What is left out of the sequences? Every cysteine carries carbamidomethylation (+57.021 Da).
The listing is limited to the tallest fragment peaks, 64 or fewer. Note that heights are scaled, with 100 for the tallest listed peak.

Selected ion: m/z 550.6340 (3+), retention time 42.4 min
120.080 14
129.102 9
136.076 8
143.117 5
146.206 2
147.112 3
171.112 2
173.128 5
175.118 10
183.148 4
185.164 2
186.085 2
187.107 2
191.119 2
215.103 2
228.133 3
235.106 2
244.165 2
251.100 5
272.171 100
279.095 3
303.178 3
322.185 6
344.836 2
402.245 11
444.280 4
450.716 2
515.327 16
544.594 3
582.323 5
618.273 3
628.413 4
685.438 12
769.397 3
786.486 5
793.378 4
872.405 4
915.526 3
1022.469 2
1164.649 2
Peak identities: y1 +R 175.12, y2 +Q 303.18, y3 +V 402.25, y4 +L 515.33, y5 +I 628.41, y6 +G 685.44, y7 +T 786.49, b7 793.38, b10 +ATG 1022.47, imm F 120.08
Call: STKDFVDATGILVQR
Match confidence: confident
PTMs: none
Elemental formula: C72H120N20O24
Calculated monoisotopic mass: 1648.8784 Da
Bond coverage: 8 of 14
Species: Caenorhabditis elegans
Residues whose order the peaks leave open: S1-D7

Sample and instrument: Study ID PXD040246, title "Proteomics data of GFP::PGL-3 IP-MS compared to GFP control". Taxon: Caenorhabditis elegans. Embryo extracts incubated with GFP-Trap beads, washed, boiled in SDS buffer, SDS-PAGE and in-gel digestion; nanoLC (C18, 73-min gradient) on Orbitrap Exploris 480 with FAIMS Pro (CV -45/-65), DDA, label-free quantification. Experimental condition: material: embryos; treatment: heat stress (26 °C); extract: GFP-Trap immunoprecipitation. The protease used was trypsin. Spectra were acquired by HCD fragmentation; the instrument was Orbitrap Exploris 480.